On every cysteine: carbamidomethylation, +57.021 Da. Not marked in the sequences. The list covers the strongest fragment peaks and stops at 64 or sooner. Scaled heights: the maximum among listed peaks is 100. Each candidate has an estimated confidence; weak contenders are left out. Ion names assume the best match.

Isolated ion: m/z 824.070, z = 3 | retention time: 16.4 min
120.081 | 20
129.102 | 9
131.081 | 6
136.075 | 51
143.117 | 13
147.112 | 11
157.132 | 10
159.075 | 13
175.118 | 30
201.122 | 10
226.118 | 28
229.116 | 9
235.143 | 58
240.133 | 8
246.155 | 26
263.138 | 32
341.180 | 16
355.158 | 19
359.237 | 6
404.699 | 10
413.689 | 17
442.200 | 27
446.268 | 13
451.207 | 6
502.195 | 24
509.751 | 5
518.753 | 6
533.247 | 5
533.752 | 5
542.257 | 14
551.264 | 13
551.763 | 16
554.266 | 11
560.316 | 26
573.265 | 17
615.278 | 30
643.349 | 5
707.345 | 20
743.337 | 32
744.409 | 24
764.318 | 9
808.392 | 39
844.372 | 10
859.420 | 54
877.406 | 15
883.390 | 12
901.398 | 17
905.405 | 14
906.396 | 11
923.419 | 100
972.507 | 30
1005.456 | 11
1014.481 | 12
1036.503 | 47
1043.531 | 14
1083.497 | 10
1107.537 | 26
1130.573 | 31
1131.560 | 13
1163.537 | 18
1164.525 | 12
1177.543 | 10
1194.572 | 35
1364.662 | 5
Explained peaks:
131.081,internal-TG-CO
136.075,immonium Y
159.075,internal-TG
175.118,y1
201.122,internal-IS
226.118,internal-PQ
229.116,internal-ID
235.143,a2
246.155,y2
263.138,b2
355.158,internal-PQE
359.237,y3
404.699,y7(2+)
446.268,y4
502.195,internal-PQEM(ox)
509.751,y9-H2O(2+)
518.753,y9(2+)
554.266,y10(2+)
560.316,y5
615.278,internal-PQEM(ox)I
643.349,y6-CH4SO
707.345,y6
743.337,internal-PQEM(ox)IQ
764.318,b6
808.392,y7
859.420,y8-CH4SO
877.406,b7
905.405,y8-H2O
906.396,y8-NH3
923.419,y8
972.507,y9-CH4SO
1005.456,b8
1036.503,y9
1107.537,y10
1130.573,y11-CH4SO
1163.537,b10
1177.543,y11-NH3
1194.572,y11
1364.662,y13
Sequences that fit:
1. VYPQEM(ox)IQTGISAIDTM(ox)NSIAR 99%
Chemical formula: C104H172N28O37S2
Share of listed intensity explained: 74%
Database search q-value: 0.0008
Source protein: V-type proton ATPase subunit B (vatB, Q76NU1)
Taxon: Dictyostelium discoideum
Precursor neutral mass: 2469.188 Da

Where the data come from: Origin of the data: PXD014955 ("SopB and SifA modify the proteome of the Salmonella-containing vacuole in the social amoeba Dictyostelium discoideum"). Species in the dataset: Dictyostelium discoideum and Salmonella enterica subsp. enterica serovar Typhimurium str. 14028S. The sample: fraction: gel slice 5. Proteolysis was carried out with trypsin. Peptides were fragmented with HCD and the spectra were recorded on Q Exactive.